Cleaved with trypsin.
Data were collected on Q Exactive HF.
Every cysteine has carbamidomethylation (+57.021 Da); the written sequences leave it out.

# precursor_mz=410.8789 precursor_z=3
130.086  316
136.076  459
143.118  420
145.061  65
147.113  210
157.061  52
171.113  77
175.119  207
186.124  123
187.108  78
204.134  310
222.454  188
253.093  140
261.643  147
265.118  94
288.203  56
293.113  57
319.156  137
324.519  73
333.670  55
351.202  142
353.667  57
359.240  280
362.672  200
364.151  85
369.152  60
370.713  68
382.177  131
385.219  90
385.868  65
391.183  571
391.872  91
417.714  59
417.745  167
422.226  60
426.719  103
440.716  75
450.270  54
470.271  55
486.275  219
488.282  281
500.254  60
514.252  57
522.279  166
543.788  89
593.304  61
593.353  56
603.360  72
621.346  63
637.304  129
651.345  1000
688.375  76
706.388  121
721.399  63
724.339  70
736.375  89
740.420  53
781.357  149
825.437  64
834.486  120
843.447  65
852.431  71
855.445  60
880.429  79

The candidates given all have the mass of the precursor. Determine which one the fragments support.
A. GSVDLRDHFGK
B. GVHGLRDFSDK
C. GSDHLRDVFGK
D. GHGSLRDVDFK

Answer: C
Match counts for b and y ions: 8 for A, 1 for B, 16 for C and 1 for D.

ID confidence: very high, 99%
Labelled peaks:
130.086  y_1-NH3
145.061  b_2
147.113  y_1
186.124  y_2-H2O
187.108  y_2-NH3
204.134  y_2
324.519  y_8 3+
333.670  b_6 2+
351.202  y_3
382.177  b_7-H2O 2+
385.219  internal LRD
391.183  b_7 2+
391.872  y_10 3+
417.745  y_7 2+
440.716  b_8 2+
450.270  y_4
486.275  y_8 2+
514.252  b_9 2+
522.279  internal DHLR
543.788  y_9 2+
721.399  y_6
781.357  b_7
834.486  y_7
852.431  a_8
880.429  b_8